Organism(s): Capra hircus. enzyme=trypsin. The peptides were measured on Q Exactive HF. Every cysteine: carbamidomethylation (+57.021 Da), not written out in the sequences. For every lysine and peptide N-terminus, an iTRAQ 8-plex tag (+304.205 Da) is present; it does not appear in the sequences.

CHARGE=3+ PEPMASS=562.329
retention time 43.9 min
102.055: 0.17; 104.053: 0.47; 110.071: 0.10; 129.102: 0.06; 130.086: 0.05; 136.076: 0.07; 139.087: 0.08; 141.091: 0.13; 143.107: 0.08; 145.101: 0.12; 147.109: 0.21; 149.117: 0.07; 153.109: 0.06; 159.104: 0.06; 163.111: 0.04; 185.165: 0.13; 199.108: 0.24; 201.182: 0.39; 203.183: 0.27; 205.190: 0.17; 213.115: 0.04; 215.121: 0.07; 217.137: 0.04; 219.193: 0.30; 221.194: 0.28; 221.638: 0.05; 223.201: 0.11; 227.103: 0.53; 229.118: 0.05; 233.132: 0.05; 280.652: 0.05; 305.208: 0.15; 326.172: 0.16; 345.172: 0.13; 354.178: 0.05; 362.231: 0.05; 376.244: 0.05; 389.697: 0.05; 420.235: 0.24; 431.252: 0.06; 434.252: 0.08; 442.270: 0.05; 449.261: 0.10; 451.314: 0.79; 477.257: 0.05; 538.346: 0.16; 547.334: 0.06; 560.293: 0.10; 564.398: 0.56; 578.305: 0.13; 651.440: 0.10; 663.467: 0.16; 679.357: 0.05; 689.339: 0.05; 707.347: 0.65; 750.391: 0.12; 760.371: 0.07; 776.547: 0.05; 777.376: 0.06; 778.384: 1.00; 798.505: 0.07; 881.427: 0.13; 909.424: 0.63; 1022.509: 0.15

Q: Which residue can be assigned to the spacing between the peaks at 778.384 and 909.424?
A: Taking the difference yields 131.040, in agreement with methionine (M), residue mass 131.040.

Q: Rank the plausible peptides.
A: DGTEAMLVLK (confidence 0.99)

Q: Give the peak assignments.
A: immonium E = 102.055 | immonium M = 104.053 | intact tag = 305.208 | b1 = 420.235 | a2 = 449.261 | y1 = 451.314 | b2 = 477.257 | b3-H2O = 560.293 | y2 = 564.398 | b3 = 578.305 | y3 = 663.467 | a4 = 679.357 | b4-H2O = 689.339 | b4 = 707.347 | a5 = 750.391 | b5-H2O = 760.371 | y4 = 776.547 | b5 = 778.384 | a6 = 881.427 | b6 = 909.424 | b7 = 1022.509

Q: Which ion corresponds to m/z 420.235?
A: m/z 420.235 is labelled b1, which refers to the first residue (D), charge 1+.